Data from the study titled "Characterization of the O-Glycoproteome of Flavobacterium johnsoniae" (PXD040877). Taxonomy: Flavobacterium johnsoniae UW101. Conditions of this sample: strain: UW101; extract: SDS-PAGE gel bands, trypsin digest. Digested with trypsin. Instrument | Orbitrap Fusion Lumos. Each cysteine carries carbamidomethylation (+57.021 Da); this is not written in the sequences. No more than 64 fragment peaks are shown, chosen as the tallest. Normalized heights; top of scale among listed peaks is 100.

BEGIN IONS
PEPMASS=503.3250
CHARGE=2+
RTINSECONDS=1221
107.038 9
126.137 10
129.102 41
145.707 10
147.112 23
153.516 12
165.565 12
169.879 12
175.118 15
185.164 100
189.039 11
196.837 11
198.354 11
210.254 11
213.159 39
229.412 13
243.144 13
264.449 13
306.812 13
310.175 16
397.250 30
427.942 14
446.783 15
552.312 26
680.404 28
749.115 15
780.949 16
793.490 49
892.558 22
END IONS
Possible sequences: {"IVIKNKYK": 0.99}
Mods: none
Precursor mass error: -2.8 ppm
Explained intensity: 66%
Neutral mass: 1004.635 Da
Order not fixed by the main ion series: N5-K6
Peak identities: 129.10 -> y1-18, 147.11 -> y1, 185.16 -> a2, 213.16 -> b2, 243.14 -> internal-KN, 310.18 -> y2, 397.25 -> y6(2+), 446.78 -> y7(2+), 552.31 -> y4, 680.40 -> y5, 793.49 -> y6, 892.56 -> y7